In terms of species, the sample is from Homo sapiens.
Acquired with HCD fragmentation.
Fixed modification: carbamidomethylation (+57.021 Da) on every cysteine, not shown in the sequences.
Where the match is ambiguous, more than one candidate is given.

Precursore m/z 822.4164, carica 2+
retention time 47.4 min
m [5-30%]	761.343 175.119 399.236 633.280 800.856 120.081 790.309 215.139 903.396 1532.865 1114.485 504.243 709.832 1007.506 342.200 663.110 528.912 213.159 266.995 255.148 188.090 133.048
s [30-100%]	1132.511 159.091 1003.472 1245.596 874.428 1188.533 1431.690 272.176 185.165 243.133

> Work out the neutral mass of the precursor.
In daltons, 1642.818, from (m/z − 1.00728) × 2.

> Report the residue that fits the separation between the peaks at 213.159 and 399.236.
The separation is 186.077, consistent with tryptophan (W) at residue mass 186.079.

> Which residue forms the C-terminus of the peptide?
Arginine, written R.

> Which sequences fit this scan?
LVWLEEIQEEAER
Estimated confidence: near certain, 99%

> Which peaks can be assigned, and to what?
- immonium W, 159.09
- y1+, 175.12
- a2+, 185.17
- b2+, 213.16
- LE-CO internal, 215.14
- LE internal, 243.13
- b3+, 399.24
- y4+, 504.24
- y5+, 633.28
- y6+, 761.34
- y7+, 874.43
- y8+, 1003.47
- y9+, 1132.51
- y10+, 1245.60
- y11+, 1431.69

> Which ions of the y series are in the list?
y1, y4, y5, y6, y7, y8, y9, y10 and y11.

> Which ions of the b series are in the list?
b2 and b3.

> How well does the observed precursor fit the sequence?
The calculated m/z equals 822.4174; accordingly, the error equals -1.2 ppm.